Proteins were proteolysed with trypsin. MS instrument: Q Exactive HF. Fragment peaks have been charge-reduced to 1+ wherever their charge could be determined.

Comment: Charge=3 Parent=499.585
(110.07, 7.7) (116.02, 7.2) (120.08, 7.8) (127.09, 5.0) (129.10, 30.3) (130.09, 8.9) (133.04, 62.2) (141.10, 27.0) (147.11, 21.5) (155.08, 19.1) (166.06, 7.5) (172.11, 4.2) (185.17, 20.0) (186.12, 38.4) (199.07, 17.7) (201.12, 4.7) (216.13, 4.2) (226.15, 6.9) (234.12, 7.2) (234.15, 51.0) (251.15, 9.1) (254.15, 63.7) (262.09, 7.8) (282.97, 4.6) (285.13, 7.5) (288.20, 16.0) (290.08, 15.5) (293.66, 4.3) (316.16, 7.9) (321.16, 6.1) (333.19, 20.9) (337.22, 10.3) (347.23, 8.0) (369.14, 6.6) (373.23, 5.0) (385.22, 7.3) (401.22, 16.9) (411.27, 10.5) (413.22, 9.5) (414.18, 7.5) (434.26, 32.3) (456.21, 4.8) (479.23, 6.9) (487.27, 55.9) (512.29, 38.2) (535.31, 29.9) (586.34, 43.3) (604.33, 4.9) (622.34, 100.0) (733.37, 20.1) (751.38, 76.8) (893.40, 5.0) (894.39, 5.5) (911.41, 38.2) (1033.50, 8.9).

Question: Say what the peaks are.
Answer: 147.11 y1 +K, 234.15 y2 +S, 347.23 y3 +L, 434.26 y4 +S, 535.31 y5 +T, 622.34 y6 +S, 751.38 y7 +E, 911.41 y8 +C(cam), 456.21 y8++, 186.12 b1 +(cam)-K, 333.19 b2 +F, 487.27 b4 +PG, 586.34 b5 +V, 129.10 y1-H2O, 130.09 y1-NH3, 216.13 y2-H2O, 604.33 y6-H2O, 733.37 y7-H2O, 893.40 y8-H2O, 894.39 y8-NH3, 316.16 b2-NH3, 413.22 b3-NH3, 127.09 internal PG-CO, 155.08 internal PG, 201.12 internal SL, 254.15 internal PGV, 262.09 internal C(cam)E-CO, 290.08 internal C(cam)E, 401.22 internal FPGV, 414.18 internal PGVC(cam), 120.08 imm. F, 133.04 imm. C(cam)

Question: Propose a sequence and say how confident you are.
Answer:
1. (cam)-KFPGVC(cam)ESTSLSK: fairly high, 85%